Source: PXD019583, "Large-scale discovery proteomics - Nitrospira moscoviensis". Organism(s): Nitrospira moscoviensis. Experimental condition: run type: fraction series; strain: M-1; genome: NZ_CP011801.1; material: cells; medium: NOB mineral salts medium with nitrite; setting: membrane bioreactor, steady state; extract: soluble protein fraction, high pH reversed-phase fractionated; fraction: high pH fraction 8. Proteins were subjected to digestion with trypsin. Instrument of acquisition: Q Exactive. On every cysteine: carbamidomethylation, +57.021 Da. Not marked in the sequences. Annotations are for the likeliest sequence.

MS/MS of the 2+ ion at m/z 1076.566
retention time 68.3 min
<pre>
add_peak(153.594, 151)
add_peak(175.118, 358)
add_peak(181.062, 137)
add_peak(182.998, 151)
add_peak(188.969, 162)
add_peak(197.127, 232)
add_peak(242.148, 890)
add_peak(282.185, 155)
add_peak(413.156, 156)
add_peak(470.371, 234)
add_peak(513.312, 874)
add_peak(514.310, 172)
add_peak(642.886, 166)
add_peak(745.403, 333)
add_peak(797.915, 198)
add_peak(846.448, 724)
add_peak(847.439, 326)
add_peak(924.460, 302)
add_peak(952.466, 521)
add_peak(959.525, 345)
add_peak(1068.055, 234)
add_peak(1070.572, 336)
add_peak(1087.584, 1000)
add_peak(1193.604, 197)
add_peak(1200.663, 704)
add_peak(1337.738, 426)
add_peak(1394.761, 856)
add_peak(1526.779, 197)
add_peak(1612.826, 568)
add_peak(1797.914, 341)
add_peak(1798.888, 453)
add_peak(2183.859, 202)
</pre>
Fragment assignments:
- 175.12: y1
- 513.31: y5
- 745.40: y7
- 846.45: y8
- 959.53: y9
- 1087.58: y10
- 1200.66: y11
- 1337.74: y12
- 1394.76: y13
- 1612.83: y15
- 1797.91: y17
- 242.15: b3
- 952.47: b10
- 1193.60: b12
- 1070.57: y10-NH3
- 797.92: y15-H2O++
- 1068.06: precursor-NH3++
- 413.16: int SMGH
ID: AAVLNASMGHIQITTMPAVAR 99%
Elemental formula: C92H158N28O27S2 | Explained intensity: 75% | Bond coverage: 12 of 20 | Protein match: GYD family protein (NITMOv2_0430, A0A0K2G7B1) | Residues: 67-87 | Organism: Nitrospira moscoviensis | Neutral mass: 2151.117 Da